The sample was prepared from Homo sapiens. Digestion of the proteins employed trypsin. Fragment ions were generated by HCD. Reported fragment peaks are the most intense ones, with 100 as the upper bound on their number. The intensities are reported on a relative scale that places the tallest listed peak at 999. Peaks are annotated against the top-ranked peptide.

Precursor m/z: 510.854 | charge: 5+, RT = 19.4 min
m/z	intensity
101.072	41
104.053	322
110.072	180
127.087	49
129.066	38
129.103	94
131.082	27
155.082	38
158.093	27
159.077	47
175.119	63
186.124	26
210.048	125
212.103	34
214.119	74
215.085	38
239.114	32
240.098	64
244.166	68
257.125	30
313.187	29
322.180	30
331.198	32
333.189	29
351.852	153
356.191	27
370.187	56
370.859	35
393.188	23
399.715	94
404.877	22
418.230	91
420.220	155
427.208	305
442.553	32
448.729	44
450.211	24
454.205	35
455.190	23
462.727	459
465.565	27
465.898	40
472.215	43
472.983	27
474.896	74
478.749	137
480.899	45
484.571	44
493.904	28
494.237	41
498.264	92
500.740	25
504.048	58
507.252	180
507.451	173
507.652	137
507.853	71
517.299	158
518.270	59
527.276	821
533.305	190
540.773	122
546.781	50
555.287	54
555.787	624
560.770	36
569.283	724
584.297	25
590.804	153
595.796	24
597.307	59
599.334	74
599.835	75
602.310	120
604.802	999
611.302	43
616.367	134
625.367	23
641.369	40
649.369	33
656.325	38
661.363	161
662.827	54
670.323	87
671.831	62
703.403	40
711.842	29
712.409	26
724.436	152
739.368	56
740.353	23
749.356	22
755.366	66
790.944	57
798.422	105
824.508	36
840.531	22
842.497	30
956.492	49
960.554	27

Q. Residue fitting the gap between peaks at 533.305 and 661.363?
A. The separation is 128.058, consistent with glutamine (Q) at residue mass 128.059.

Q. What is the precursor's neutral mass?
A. The neutral mass is 2549.234 Da, from (m/z − 1.00728) × 5.

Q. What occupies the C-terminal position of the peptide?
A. R (arginine).

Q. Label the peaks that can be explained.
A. 101.072 (Imm-Q), 104.053 (Imm-M), 110.072 (Imm-H), 127.087 (internal GP-CO), 129.066 (internal GA), 131.082 (internal TG-CO), 155.082 (internal GP), 158.093 (y(1)-NH3+), 159.077 (internal TG), 175.119 (y(1)+), 212.103 (internal GPG), 214.119 (internal VGG), 239.114 (internal TH), 322.180 (y(6)-H2O++), 333.189 (y(3)+), 351.852 (y(10)+++), 370.187 (b(6)++), 370.859 (y(11)+++), 393.188 (internal PGTH), 399.715 (y(7)++), 420.220 (y(4)+), 427.208 (b(7)++), 462.727 (b(8)++), 478.749 (y(9)++), 480.899 (b(14)+++), 507.252 (precursor-H2O^5), 507.451 (precursor-NH3^5), 507.652 (precursor-NH3^5 iso1), 507.853 (precursor-NH3^5 iso2), 518.270 (y(10)-H2O++), 527.276 (y(10)++), 533.305 (y(5)+), 540.773 (b(10)++), 546.781 (y(11)-H2O++), 555.787 (y(11)++), 560.770 (b(11)-NH3++), 569.283 (b(11)++), 584.297 (b(5)-H2O+), 595.796 (b(12)-H2O++), 597.307 (y(12)-H2O++), 602.310 (b(5)+), 604.802 (b(12)++), 661.363 (y(6)+), 662.827 (y(13)-H2O++), 670.323 (b(13)++), 671.831 (y(13)++), 711.842 (b(14)-H2O++), 739.368 (b(6)+), 740.353 (b(15)-H2O++), 749.356 (b(15)++), 755.366 (y(16)-H2O++), 798.422 (y(7)+), 956.492 (y(9)+)

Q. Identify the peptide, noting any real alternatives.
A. RNISMHNAVGGAMTGPGTHQLSSAR (secure)